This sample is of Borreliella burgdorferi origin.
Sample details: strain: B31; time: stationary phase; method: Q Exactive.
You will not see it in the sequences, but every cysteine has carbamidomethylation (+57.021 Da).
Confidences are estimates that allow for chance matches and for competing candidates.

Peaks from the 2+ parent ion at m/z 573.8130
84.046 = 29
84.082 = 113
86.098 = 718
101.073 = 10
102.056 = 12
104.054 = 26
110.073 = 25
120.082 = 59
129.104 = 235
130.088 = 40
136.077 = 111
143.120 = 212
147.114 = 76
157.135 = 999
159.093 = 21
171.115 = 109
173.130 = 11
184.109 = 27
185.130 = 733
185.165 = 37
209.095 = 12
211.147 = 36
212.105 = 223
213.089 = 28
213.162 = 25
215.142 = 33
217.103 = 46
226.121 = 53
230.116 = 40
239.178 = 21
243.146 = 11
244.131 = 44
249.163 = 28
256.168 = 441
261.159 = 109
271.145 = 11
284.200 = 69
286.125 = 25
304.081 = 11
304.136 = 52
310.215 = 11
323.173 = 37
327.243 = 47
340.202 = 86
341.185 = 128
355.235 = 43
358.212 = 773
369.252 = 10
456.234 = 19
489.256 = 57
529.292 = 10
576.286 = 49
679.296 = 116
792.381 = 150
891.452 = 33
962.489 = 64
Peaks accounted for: nothing assigned
Top candidate: no reliable match